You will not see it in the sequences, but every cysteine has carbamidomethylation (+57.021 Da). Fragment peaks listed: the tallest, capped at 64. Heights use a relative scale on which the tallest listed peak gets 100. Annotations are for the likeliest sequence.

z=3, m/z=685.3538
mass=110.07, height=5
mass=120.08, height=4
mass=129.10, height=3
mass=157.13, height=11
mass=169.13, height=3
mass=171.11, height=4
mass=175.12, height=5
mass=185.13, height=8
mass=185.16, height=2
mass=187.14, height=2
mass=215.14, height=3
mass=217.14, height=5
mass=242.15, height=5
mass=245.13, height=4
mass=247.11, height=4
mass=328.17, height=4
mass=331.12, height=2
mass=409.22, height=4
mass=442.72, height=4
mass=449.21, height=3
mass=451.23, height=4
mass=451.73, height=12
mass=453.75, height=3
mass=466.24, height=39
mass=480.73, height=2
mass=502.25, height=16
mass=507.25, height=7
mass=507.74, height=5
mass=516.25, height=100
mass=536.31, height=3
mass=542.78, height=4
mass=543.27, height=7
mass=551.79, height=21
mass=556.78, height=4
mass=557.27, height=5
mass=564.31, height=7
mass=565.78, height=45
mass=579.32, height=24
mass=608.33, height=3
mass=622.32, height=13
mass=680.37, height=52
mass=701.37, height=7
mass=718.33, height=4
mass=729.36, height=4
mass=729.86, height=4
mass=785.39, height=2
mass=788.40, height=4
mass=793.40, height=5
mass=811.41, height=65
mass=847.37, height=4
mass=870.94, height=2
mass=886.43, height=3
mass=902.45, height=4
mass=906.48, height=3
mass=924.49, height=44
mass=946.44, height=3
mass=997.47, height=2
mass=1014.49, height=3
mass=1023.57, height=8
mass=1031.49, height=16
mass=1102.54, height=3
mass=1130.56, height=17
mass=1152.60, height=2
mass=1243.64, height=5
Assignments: 175.12: y1, 409.22: y3, 466.24: y4, 579.32: y5, 680.37: y6, 811.41: y7, 924.49: y8, 1023.57: y9, 1152.60: y10, 870.94: y15 2+, 185.13: b2, 451.23: b4, 564.31: b5, 701.37: b6, 788.40: b7, 902.45: b8, 451.73: b8 2+, 1031.49: b9, 516.25: b9 2+, 1130.56: b10, 565.78: b10 2+, 1243.64: b11, 622.32: b11 2+, 245.13: y2-NH3, 449.21: y4-NH3, 793.40: y7-H2O, 906.48: y8-H2O, 453.75: y8-H2O 2+, 442.72: b8-H2O 2+, 507.25: b9-H2O 2+, 507.74: b9-NH3 2+, 556.78: b10-H2O 2+, 557.27: b10-NH3 2+, 729.36: b13-H2O 2+, 157.13: a2, 536.31: a5, 171.11: internal IG, 187.14: internal TI-CO, 215.14: internal TI, 331.12: internal SNE, 110.07: Imm-H, 120.08: Imm-F, 729.86: b13-H2O 2+ 13C
Proposed peptides:
#1 ALEHIHSNEVIMTIGFSR (0.99)
Chemical formula: C90H144N26O27S
Theoretical neutral mass: 2053.0415 Da
Matched intensity: 85%
Bond coverage: 15 of 17
Source protein: Translation initiation factor eIF2B subunit beta (EIF2B2, P49770)
Position in protein: 155-172
Neutral mass: 2053.040 Da
Stretches of unproven order: A1-L2, F16-S17

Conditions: Species sampled: Homo sapiens. The peptide ions were fragmented by HCD.